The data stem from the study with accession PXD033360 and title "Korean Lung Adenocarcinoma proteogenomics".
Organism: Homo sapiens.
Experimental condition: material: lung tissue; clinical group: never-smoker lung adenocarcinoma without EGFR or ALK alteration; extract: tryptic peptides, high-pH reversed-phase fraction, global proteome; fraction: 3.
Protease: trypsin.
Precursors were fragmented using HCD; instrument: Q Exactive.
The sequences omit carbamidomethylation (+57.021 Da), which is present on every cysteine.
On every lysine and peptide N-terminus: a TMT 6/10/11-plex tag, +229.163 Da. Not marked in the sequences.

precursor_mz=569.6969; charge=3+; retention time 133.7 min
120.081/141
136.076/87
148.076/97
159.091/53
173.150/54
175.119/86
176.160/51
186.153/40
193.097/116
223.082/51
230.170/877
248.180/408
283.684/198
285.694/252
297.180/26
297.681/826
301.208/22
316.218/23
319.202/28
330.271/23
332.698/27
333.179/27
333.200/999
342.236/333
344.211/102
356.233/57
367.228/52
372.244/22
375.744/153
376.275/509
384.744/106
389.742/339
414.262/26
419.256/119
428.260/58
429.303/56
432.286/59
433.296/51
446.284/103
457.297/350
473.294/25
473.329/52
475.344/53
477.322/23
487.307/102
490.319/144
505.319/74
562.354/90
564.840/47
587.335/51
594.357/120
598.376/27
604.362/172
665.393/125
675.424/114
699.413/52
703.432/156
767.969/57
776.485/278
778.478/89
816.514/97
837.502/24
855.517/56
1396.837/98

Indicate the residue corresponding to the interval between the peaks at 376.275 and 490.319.
The gap amounts to 114.044; the matching residue is asparagine (N) at residue mass 114.043.

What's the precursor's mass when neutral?
1706.069 Da = 3 × (m/z − 1.00728).

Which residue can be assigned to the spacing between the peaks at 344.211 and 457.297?
Taking the difference yields 113.086, in agreement with leucine or isoleucine (L/I), residue mass 113.084.

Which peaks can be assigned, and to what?
230.170 tag ion, 297.681 b(3)²⁺, 316.218 a(1), 333.200 b(4)²⁺, 344.211 b(1), 376.275 y(1), 389.742 b(5)²⁺, 429.303 a(2), 446.284 b(6)²⁺, 457.297 b(2), 473.294 y(2)-NH3, 490.319 y(2), 587.335 y(3)-NH3, 594.357 b(3), 604.362 y(3), 665.393 b(4), 703.432 y(4), 778.478 b(5), 816.514 y(5)

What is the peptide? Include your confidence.
NLHALILVNNK
Est. probability: 0.99